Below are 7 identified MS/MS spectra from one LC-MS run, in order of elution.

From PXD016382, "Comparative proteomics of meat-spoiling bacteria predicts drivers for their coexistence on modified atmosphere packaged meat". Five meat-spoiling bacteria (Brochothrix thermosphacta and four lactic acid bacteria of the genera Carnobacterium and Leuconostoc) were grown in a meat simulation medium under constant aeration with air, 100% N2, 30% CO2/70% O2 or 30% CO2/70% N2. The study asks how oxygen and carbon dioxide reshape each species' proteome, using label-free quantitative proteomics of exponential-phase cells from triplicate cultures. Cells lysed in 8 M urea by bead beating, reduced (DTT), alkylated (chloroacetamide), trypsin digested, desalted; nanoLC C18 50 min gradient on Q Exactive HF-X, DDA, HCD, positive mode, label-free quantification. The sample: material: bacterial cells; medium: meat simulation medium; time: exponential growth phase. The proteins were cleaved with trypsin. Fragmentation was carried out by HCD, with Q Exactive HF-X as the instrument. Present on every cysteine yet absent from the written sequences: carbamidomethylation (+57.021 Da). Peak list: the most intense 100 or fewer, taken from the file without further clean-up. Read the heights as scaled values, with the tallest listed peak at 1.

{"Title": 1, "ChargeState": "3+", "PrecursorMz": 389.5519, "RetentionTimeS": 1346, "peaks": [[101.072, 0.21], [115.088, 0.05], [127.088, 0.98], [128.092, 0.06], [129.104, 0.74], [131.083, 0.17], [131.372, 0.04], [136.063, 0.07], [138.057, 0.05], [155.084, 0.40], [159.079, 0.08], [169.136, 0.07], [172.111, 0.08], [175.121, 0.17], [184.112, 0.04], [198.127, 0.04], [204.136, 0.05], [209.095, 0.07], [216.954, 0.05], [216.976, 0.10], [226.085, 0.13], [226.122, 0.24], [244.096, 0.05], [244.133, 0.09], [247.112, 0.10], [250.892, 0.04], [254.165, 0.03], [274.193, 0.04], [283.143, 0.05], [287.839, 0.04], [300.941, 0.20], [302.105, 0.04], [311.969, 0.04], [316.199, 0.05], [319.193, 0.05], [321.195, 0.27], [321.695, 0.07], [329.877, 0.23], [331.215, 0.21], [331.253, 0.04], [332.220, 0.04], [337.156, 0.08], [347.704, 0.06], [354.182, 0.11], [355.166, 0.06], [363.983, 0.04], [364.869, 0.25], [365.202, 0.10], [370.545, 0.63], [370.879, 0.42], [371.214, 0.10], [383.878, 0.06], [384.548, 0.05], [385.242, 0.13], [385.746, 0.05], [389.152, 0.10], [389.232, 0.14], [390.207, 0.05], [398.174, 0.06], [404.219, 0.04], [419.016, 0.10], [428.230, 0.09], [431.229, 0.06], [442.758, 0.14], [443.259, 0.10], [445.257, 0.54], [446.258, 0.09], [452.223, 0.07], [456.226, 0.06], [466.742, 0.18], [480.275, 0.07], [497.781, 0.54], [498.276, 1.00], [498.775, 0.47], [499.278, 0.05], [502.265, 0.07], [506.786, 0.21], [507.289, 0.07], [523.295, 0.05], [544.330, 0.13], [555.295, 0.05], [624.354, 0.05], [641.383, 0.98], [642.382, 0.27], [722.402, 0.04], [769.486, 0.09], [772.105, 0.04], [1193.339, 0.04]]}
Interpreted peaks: 175.12 y1, 274.19 y2, 331.22 y3, 445.26 y4, 544.33 y5, 641.38 y6, 321.20 y6++, 769.49 y7, 385.24 y7++, 442.76 y8++, 506.79 y9++, 370.55 y10+++, 155.08 b2, 283.14 b3, 398.17 b4, 722.40 b7, 428.23 y4-NH3, 624.35 y6-NH3, 497.78 y9-H2O++, 498.28 y9-NH3++, 127.09 a2, 383.88 p-NH3+++, 198.13 internal PQ-CO, 226.12 internal PQ, 244.10 internal QD, 244.13 internal DK, 101.07 imm Q, 128.09 a2 13C, 321.70 y6++ 13C, 332.22 y3 13C, 370.88 y10+++ 13C, 371.21 y10+++ 13C2, 385.75 y7++ 13C, 443.26 y8++ 13C, 446.26 y4 13C, 498.78 y9-NH3++ 13C, 499.28 y9-NH3++ 13C2, 507.29 y9++ 13C, 642.38 y6 13C
Putative IDs:
1. GPQDKPVNGVR (99%)
Mass error: +11.6 ppm
Taxon: Carnobacterium divergens
Observed mass: 1165.634 Da

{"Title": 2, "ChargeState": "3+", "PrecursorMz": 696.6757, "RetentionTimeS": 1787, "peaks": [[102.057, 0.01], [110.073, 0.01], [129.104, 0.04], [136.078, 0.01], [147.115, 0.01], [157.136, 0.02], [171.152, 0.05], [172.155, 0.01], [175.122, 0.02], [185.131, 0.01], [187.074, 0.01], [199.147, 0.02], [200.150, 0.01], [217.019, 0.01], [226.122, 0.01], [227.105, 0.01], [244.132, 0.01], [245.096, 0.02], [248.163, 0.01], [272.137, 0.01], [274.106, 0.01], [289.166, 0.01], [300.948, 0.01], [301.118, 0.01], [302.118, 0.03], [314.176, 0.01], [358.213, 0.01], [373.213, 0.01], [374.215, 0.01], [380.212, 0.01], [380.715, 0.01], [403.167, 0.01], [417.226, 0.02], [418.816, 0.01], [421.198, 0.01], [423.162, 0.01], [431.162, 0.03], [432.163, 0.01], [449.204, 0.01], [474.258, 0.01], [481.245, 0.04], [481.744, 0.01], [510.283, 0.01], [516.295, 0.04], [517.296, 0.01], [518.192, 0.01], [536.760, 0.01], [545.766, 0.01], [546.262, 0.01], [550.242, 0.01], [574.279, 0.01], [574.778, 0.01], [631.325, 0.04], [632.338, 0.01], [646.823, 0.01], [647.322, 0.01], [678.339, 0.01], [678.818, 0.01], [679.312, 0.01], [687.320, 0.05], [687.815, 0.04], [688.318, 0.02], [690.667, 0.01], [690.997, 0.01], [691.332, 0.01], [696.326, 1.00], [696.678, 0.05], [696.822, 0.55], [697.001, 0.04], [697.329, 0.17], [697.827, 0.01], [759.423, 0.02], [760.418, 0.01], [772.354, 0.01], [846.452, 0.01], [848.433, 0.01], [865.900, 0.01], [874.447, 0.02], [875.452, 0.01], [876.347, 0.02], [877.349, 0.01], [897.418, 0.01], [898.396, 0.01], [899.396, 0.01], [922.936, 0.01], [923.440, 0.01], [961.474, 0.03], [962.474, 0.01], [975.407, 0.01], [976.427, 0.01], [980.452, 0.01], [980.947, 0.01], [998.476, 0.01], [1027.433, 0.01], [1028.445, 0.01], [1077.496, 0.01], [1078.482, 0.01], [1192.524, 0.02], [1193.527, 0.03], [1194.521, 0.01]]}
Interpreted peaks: 147.12 y1, 358.21 y3, 897.42 y8, 998.48 y9, 772.35 y14++, 922.94 y17++, 980.45 y18++, 244.13 b2, 632.34 b6, 545.77 b10++, 865.90 b16++, 129.10 y1-H2O, 226.12 b2-H2O, 227.11 b2-NH3, 536.76 b10-H2O++, 690.67 p-H2O+++, 691.00 p-NH3+++, 102.06 imm E, 110.07 imm H, 691.33 p-NH3+++ 13C, 923.44 y17++ 13C, 980.95 y18++ 13C
Putative IDs:
1. KDSTLSTEEVTHDEASPNK (90%)
Mass error: +19.0 ppm
Taxon: Carnobacterium divergens
Observed mass: 2087.005 Da

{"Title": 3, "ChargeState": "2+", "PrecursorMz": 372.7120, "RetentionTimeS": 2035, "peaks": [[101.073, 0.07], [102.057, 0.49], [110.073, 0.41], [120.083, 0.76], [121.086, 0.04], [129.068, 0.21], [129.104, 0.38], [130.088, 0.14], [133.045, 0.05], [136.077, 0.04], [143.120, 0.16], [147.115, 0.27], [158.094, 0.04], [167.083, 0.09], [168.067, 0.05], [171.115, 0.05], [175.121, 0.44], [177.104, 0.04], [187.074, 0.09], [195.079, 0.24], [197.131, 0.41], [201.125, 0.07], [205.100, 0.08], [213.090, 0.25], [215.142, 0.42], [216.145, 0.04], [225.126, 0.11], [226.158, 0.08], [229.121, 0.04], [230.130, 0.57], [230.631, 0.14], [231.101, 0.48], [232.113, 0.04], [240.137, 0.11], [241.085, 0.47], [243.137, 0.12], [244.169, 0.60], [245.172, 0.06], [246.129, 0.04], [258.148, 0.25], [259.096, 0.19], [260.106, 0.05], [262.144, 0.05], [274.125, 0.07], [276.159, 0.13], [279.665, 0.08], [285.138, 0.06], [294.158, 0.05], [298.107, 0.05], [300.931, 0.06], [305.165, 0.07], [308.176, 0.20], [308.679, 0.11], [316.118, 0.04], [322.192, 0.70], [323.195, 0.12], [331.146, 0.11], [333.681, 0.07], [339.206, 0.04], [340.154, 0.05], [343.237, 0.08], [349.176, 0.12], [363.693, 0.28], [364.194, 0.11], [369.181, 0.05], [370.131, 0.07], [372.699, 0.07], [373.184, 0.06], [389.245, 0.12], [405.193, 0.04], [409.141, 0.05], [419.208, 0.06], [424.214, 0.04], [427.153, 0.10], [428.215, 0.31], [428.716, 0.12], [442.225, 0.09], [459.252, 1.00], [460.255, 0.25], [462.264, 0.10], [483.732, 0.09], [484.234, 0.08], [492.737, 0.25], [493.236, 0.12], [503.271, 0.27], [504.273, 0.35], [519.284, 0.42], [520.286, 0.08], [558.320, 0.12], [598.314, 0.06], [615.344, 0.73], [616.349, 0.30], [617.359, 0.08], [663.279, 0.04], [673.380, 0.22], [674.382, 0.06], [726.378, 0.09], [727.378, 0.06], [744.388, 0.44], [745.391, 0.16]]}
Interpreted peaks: 147.12 y1, 244.17 y2, 343.24 y3, 503.27 y4, 673.38 y6, 129.07 b2, 598.31 b6, 129.10 y1-H2O, 130.09 y1-NH3, 226.16 y2-H2O, 101.07 a2, 133.05 imm C(cam), 245.17 y2 13C, 674.38 y6 13C
Putative IDs:
1. AGICVPK (90%)
Mass error: +12.7 ppm
Observed mass: 743.409 Da
Apparently also in the isolation window: IEEEGVHFR/3 at m/z 372.53, with 175.12 y1, 243.14 b2, 322.19 y2, 459.25 y3, 558.32 y4, 615.34 y5, 744.39 y6

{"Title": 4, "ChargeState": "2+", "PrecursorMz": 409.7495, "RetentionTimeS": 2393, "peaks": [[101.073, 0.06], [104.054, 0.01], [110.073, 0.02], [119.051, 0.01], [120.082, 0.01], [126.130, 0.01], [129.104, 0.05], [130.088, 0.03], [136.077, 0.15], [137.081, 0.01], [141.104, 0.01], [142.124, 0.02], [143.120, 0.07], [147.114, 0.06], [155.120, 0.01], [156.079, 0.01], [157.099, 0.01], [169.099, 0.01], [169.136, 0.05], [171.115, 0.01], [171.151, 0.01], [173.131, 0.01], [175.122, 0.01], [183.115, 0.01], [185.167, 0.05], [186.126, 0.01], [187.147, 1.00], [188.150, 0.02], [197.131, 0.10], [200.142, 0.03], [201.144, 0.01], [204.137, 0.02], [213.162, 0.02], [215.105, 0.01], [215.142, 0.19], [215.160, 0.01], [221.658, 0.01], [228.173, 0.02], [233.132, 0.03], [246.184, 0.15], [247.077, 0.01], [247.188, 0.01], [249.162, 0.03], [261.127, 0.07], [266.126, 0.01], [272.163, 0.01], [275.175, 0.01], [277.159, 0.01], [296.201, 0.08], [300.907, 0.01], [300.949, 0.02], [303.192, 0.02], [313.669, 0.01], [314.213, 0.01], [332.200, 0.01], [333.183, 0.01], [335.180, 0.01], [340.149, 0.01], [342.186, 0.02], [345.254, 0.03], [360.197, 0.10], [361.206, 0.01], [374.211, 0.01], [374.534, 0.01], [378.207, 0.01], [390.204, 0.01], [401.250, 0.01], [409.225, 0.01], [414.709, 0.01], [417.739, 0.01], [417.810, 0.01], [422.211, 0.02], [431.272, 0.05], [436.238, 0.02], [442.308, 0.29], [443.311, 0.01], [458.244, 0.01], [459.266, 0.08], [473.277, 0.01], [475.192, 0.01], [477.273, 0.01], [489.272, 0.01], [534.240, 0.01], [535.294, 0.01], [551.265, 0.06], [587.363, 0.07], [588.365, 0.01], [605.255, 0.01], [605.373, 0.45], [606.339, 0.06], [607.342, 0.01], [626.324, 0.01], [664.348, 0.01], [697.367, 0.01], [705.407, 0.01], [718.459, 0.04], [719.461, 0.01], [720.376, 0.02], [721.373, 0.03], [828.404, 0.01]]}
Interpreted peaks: 147.11 y1, 204.14 y2, 335.18 y3, 422.21 y4, 535.29 y5, 606.34 y6, 705.41 y7, 213.16 b2, 129.10 y1-H2O, 130.09 y1-NH3, 186.13 y2-H2O, 185.17 a2, 104.05 imm M, 607.34 y6 13C
Putative IDs:
1. IVAISMGK (90%)
Mass error: +13.8 ppm
Observed mass: 817.484 Da
Apparently also in the isolation window: NIGIMAHVDAGK/3 at m/z 409.22, with 275.18 y3, 390.20 y4, 489.27 y5, 697.37 y7

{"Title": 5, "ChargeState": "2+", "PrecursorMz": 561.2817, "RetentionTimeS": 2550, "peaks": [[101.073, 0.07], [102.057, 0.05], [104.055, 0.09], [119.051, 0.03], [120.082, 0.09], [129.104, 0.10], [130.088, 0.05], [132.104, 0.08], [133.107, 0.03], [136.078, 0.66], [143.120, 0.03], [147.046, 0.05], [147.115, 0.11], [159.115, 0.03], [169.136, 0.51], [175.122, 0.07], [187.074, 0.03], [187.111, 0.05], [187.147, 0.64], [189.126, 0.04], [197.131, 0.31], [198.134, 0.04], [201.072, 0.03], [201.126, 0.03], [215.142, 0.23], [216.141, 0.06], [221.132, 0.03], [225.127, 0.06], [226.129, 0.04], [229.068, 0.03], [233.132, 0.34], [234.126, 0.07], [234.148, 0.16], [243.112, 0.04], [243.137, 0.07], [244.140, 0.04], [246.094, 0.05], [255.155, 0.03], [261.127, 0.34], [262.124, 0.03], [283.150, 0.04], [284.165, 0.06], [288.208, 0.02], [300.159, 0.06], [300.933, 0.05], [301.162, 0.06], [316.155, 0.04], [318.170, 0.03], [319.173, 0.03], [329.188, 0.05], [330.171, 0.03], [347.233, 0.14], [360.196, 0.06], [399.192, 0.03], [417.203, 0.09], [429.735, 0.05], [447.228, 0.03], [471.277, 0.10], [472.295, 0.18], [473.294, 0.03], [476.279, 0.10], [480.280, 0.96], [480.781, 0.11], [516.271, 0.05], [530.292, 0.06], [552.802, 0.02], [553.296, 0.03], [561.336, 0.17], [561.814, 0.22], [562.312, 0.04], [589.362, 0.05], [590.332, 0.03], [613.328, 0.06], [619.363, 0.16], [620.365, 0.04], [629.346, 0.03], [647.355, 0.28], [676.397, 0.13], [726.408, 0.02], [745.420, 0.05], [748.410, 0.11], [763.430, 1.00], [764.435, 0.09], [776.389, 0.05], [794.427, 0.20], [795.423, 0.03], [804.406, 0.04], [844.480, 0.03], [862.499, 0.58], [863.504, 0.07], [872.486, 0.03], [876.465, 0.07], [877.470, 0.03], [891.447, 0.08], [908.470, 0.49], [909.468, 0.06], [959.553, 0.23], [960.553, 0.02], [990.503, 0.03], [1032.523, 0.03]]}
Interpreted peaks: 175.12 y1, 288.21 y2, 472.30 y4, 619.36 y5, 748.41 y6, 876.47 y7, 990.50 y8, 246.09 b2, 429.74 y7-H2O++, 229.07 b2-NH3, 101.07 imm Q, 102.06 imm E, 104.06 imm M, 120.08 imm F, 620.37 y5 13C, 877.47 y7 13C
Putative IDs:
1. MNQEFPSIR (90%)
Mass error: +13.6 ppm
Taxon: Carnobacterium divergens
Observed mass: 1120.549 Da
Apparently also in the isolation window: YPVSSLEISK/2 at m/z 561.81, with 147.12 y1, 234.15 y2, 261.13 b2, 347.23 y3, 360.20 b3, 447.23 b4, 476.28 y4, 589.36 y5, 676.40 y6, 763.43 y7, 776.39 b7, 862.50 y8, 959.55 y9

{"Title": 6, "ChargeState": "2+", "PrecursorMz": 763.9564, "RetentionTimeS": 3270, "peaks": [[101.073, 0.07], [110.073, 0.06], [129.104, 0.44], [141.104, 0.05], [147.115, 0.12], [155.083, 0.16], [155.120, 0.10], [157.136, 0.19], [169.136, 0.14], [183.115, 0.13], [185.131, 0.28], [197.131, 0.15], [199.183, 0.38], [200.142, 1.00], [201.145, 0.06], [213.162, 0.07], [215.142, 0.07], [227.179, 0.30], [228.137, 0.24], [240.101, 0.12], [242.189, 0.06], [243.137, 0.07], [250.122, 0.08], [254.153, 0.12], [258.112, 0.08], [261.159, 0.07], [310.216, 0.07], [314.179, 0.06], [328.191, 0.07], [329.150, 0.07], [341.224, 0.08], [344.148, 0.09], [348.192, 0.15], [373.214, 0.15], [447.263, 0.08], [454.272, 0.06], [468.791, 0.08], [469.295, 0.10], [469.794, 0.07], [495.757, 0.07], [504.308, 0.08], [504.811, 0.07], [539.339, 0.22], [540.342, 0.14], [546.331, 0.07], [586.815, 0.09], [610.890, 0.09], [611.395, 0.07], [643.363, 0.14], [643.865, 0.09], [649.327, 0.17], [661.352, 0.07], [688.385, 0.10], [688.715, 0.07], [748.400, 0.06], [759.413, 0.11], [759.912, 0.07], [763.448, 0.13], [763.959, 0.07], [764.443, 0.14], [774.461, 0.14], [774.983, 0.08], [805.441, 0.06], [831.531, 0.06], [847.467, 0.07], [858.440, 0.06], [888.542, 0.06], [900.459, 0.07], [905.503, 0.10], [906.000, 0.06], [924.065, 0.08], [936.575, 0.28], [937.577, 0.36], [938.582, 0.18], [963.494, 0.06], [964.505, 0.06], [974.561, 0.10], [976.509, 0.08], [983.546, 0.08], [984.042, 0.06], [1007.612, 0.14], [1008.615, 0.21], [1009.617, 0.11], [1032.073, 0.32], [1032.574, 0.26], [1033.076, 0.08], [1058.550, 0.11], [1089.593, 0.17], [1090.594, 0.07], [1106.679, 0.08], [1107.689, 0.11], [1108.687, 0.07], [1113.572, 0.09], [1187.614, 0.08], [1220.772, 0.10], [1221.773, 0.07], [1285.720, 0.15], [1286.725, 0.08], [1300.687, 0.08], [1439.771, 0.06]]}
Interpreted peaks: 147.12 y1, 649.33 y5, 748.40 y6, 847.47 y7, 976.51 y8, 1089.59 y9, 1285.72 y11, 643.36 y11++, 242.19 b2, 129.10 y1-H2O, 763.96 p++, 643.87 y11++ 13C, 1090.59 y9 13C, 1286.73 y11 13C
Putative IDs:
1. KIPVLEVVPEEFK (90%)
Mass error: +14.8 ppm
Taxon: Carnobacterium divergens
Observed mass: 1525.898 Da
Apparently also in the isolation window: LAEQANLDLVLVAPTAKPPVAR/3 at m/z 762.79, with 185.13 b2, 539.34 y5, 936.58 y9, 1007.61 y10, 1106.68 y11

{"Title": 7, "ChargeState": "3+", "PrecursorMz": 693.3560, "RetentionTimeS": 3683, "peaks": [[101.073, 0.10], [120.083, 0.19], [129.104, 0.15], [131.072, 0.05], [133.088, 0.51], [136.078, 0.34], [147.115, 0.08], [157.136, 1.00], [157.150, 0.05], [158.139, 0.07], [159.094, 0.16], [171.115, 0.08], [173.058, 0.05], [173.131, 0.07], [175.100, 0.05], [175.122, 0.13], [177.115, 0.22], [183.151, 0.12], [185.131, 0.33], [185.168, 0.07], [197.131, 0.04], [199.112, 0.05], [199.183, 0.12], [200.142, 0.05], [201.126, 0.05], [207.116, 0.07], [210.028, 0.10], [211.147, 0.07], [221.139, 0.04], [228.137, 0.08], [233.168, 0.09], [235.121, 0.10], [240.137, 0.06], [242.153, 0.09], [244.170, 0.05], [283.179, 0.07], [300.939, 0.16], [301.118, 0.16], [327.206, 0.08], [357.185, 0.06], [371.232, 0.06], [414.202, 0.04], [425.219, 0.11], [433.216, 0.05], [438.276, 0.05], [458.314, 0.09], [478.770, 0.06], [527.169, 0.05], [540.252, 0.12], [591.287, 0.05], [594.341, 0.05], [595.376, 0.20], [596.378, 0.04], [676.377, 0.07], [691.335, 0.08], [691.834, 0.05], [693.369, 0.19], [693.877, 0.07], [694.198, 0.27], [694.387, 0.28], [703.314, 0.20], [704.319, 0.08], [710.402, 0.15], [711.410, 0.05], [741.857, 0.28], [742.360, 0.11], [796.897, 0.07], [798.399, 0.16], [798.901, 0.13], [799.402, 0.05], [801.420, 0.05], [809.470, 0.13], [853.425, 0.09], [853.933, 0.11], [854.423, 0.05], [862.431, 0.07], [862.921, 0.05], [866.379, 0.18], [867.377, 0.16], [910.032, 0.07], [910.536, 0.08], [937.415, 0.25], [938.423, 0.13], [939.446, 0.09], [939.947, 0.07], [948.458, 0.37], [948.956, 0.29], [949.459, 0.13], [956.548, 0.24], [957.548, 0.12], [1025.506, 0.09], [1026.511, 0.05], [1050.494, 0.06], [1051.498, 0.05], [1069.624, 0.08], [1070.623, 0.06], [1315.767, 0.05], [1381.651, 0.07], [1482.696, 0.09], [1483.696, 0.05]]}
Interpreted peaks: 175.12 y1, 425.22 y3, 540.25 y4, 703.31 y5, 866.38 y6, 937.42 y7, 1050.49 y8, 228.14 b3, 438.28 b5, 101.07 a2, 200.14 a3, 120.08 imm F, 136.08 imm Y, 704.32 y5 13C, 867.38 y6 13C, 938.42 y7 13C, 1051.50 y8 13C
Putative IDs:
1. AGVPIPTFSSAIAYYDSYR (99%)
Mass error: +14.7 ppm
Observed mass: 2077.046 Da